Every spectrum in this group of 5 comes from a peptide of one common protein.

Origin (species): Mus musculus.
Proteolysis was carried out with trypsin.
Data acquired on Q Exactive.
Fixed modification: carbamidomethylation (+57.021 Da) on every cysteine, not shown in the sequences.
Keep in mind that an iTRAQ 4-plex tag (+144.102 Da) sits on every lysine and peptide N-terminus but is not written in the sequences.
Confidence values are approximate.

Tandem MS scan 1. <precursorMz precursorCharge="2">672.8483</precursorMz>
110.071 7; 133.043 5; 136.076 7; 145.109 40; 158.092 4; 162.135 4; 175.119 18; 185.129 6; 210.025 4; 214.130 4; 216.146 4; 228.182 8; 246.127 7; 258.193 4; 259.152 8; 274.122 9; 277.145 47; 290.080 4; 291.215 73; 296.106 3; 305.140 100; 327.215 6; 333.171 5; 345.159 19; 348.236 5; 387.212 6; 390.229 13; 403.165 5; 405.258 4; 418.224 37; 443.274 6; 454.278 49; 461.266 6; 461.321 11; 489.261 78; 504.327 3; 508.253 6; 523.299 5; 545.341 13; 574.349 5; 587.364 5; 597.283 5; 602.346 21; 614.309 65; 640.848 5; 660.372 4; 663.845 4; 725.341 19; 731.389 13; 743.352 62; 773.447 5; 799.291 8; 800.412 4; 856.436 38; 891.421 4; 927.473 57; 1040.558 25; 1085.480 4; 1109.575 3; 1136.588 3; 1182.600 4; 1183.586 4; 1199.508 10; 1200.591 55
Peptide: CIAIECYK
Confidence in the match: 0.99
Peak identities: {"imm C(cam)": 133.043, "imm Y": 136.076, "cleaved tag": 145.109, "IA internal": 185.129, "a1+": 277.145, "EC internal": 290.080, "y1+": 291.215, "b1+": 305.140, "a2+": 390.229, "IEC internal": 403.165, "b2+": 418.224, "y2+": 454.278, "a3+": 461.266, "b3+": 489.261, "a4+": 574.349, "y3-NH3+": 597.283, "b4+": 602.346, "y3+": 614.309, "precursor-H2O++": 663.845, "y4-H2O+": 725.341, "b5+": 731.389, "y4+": 743.352, "y5+": 856.436, "b6+": 891.421, "y6+": 927.473, "y7+": 1040.558}

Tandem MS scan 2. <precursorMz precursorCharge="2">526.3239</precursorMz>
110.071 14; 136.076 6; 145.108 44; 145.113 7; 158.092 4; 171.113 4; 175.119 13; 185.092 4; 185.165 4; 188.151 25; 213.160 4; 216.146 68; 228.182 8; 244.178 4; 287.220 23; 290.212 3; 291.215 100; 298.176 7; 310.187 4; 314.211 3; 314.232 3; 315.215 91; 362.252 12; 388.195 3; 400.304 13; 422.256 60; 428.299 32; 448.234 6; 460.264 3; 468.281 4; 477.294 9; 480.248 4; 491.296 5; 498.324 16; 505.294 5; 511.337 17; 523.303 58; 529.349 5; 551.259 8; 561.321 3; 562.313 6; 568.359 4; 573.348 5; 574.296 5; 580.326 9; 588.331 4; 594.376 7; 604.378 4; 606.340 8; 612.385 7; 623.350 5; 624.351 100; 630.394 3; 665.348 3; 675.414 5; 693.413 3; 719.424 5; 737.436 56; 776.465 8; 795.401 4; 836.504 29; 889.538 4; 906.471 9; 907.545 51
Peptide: AVITTMK
Confidence in the match: 0.99
Peak identities: {"cleaved tag": 145.108, "VI-CO internal": 185.165, "a1+": 188.151, "VI internal": 213.160, "b1+": 216.146, "a2+": 287.220, "y1+": 291.215, "b2+": 315.215, "a3+": 400.304, "y2+": 422.256, "b3+": 428.299, "y3-H2O+": 505.294, "b4-H2O+": 511.337, "y3+": 523.303, "b4+": 529.349, "y4-H2O+": 606.340, "b5-H2O+": 612.385, "y4+": 624.351, "b5+": 630.394, "y5-H2O+": 719.424, "y5+": 737.436, "y6+": 836.504}

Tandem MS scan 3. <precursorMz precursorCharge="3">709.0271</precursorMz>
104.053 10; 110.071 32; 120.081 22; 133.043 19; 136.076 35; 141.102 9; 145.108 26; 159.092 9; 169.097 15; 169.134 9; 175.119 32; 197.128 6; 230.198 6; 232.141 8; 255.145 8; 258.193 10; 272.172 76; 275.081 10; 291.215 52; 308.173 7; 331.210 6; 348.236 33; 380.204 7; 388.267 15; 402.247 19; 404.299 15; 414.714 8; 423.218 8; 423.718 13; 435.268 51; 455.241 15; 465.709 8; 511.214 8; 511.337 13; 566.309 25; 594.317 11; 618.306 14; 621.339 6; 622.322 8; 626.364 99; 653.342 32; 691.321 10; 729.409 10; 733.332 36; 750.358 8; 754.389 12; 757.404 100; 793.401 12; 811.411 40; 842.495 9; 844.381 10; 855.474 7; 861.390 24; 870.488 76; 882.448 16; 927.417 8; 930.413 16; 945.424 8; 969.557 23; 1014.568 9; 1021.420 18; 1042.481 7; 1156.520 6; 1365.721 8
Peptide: LGPVDMLVNCAGTSMSGK
Confidence in the match: 0.99
Peak identities: {"imm M": 104.053, "imm C(cam)": 133.043, "cleaved tag": 145.108, "PV-CO internal": 169.134, "PV internal": 197.128, "a1+": 230.198, "b1+": 258.193, "NC internal": 275.081, "y1+": 291.215, "y2-NH3+": 331.210, "y2+": 348.236, "y3+": 435.268, "b4+": 511.337, "y4+": 566.309, "b5+": 626.364, "y5+": 653.342, "a6+": 729.409, "y13++": 750.358, "y6+": 754.389, "b6+": 757.404, "y7-H2O+": 793.401, "y7+": 811.411, "a7+": 842.495, "b7+": 870.488, "y8+": 882.448, "b8+": 969.557, "y9+": 1042.481, "y10+": 1156.520}

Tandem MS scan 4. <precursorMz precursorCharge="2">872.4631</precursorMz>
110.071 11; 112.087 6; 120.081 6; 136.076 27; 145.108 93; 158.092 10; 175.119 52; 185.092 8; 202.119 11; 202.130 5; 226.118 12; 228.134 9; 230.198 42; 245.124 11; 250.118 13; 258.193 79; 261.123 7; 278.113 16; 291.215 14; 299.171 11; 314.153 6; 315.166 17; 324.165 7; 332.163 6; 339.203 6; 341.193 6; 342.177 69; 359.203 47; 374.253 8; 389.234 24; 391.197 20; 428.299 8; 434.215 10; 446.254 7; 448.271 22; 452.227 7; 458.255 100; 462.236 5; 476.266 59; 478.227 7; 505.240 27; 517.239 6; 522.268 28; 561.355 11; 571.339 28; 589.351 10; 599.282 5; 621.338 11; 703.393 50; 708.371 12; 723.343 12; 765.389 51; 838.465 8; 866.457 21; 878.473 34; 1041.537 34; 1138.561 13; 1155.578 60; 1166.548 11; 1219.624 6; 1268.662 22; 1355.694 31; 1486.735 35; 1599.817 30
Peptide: LMSINYLGSVYPSR
Confidence in the match: 0.99
Peak identities: {"imm R-NH3": 112.087, "imm Y": 136.076, "cleaved tag": 145.108, "y1-NH3+": 158.092, "y1+": 175.119, "PS internal": 185.092, "IN internal": 228.134, "a1+": 230.198, "y2-NH3+": 245.124, "NY-CO internal": 250.118, "b1+": 258.193, "YP internal": 261.123, "NY internal": 278.113, "MSI-H2O internal": 314.153, "SIN internal": 315.166, "MSI internal": 332.163, "y3-H2O+": 341.193, "y3-NH3+": 342.177, "y3+": 359.203, "b2+": 389.234, "INY internal": 391.197, "a3+": 448.271, "b3-H2O+": 458.255, "b3+": 476.266, "SINY internal": 478.227, "y4-NH3+": 505.240, "y4+": 522.268, "a4+": 561.355, "b4-H2O+": 571.339, "b4+": 589.351, "y5+": 621.338, "b5+": 703.393, "y6+": 708.371, "y7+": 765.389, "a6+": 838.465, "b6+": 866.457, "y8+": 878.473, "y9+": 1041.537, "y10-NH3+": 1138.561, "y10+": 1155.578, "y11+": 1268.662, "y12+": 1355.694, "y13+": 1486.735}

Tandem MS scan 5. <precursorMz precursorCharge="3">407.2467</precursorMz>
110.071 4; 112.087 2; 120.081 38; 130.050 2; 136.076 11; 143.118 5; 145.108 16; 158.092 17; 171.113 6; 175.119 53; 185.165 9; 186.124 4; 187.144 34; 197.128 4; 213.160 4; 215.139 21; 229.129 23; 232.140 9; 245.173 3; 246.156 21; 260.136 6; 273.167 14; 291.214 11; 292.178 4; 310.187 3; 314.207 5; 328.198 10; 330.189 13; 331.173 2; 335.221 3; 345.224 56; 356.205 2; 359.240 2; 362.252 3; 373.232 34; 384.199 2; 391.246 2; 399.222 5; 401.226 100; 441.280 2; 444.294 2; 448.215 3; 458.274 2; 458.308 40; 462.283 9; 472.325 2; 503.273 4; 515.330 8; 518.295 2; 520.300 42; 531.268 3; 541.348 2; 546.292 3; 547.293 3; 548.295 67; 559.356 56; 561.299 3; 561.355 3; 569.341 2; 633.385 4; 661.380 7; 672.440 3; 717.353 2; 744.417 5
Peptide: QGAFITLVAR
Confidence in the match: 0.99
Peak identities: {"imm R-NH3": 112.087, "imm F": 120.081, "VA-CO internal": 143.118, "cleaved tag": 145.108, "y1-NH3+": 158.092, "VA internal": 171.113, "y1+": 175.119, "LV-CO internal": 185.165, "IT-CO internal": 187.144, "IT-H2O internal": 197.128, "LV internal": 213.160, "IT internal": 215.139, "y2-NH3+": 229.129, "a1+": 245.173, "y2+": 246.156, "b1+": 273.167, "TLV internal": 314.207, "y3-NH3+": 328.198, "b2+": 330.189, "y3+": 345.224, "a3+": 373.232, "b3-NH3+": 384.199, "b3+": 401.226, "y4-NH3+": 441.280, "y4+": 458.308, "a4+": 520.300, "b4-NH3+": 531.268, "y5-H2O+": 541.348, "b4+": 548.295, "y5+": 559.356, "a5+": 633.385, "b5+": 661.380, "y6+": 672.440, "b6-H2O+": 744.417}

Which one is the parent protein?
3-ketodihydrosphingosine reductase (Kdsr, Q6GV12).

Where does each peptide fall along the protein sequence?
CIAIECYK (47-54), QGAFITLVAR (55-64), LGPVDMLVNCAGTSMSGK (112-129), LMSINYLGSVYPSR (141-154), AVITTMK (155-161).

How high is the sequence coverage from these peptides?
They cover 57 of 332 residues (17%).